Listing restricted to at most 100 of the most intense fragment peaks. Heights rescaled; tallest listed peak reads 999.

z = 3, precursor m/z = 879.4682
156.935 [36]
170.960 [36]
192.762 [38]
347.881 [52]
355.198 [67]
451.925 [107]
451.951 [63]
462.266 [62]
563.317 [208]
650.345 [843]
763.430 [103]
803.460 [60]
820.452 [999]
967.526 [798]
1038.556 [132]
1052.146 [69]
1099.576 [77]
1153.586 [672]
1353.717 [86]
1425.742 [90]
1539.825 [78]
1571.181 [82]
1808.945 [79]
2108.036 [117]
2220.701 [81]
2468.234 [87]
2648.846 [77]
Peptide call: SATINSILGNQIASIDAFGLSTTSVR
Match probability: 90%
Monoisotopic mass: 2635.3817 Da; Mass error: +0.4 ppm; Matched intensity: 78%; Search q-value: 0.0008; Precursor neutral mass: 2635.383 Da
Explained peaks: b4-H2O = 355.198, y4 = 462.266, y5 = 563.317, y6 = 650.345, y7 = 763.430, y8 = 820.452, y9 = 967.526, y10 = 1038.556, b11 = 1099.576, y11 = 1153.586, y13 = 1353.717

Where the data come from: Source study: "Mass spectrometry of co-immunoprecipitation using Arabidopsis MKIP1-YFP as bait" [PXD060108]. The sample under study is from Arabidopsis thaliana. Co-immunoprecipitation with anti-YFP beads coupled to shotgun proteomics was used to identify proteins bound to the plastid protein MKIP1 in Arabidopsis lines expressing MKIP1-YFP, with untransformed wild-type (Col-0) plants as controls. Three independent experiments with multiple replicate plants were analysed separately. Recorded for this sample: strain: Col-0; extract: anti-YFP co-immunoprecipitate. Digest: trypsin. Analysis was carried out on Q Exactive. Multiply charged fragments may be listed at their singly charged m/z, since the data were charge-deconvoluted.